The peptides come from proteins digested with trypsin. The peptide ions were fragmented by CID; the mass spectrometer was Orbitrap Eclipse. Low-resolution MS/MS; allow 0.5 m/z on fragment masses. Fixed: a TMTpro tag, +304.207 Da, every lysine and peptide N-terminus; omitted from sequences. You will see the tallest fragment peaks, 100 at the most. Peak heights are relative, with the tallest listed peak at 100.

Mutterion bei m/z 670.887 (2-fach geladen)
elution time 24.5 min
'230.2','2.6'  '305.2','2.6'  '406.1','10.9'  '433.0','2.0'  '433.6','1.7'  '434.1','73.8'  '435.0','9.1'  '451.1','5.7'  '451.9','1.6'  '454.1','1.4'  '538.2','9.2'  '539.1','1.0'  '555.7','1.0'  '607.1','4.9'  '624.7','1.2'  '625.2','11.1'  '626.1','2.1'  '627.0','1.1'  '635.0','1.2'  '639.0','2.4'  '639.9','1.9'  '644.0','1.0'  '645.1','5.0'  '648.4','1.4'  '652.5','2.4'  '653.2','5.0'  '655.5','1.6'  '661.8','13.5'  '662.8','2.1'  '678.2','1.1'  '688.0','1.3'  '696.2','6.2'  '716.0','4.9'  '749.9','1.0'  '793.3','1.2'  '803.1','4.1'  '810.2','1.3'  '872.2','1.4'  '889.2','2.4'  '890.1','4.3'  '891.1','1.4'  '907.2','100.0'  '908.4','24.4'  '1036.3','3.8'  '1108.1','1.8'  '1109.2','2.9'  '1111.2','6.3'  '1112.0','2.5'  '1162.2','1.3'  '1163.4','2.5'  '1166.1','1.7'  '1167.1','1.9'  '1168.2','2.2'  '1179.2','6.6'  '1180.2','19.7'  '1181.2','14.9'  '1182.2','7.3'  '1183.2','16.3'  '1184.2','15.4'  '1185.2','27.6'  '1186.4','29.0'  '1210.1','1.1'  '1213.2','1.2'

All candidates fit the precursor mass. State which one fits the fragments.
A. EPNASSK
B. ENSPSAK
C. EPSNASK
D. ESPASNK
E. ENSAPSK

A
In terms of matched b and y ions, the counts are 13 for A, 7 for B, 9 for C, 6 for D and 9 for E.

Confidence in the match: very high
Assignments: y(1) = 451.1, y(2) = 538.2, y(3) = 625.2, y(4) = 696.2, y(6) = 907.2, b(1) = 434.1, b(3) = 645.1, b(4) = 716.0, b(5) = 803.1, y(1)-H2O = 433.0, y(3)-H2O = 607.1, y(6)-H2O = 889.2, a(1) = 406.1, prec-H2O(2+) = 661.8, b(1)+i = 435.0, y(1)+i = 451.9, y(2)+i = 539.1, y(3)+i = 626.1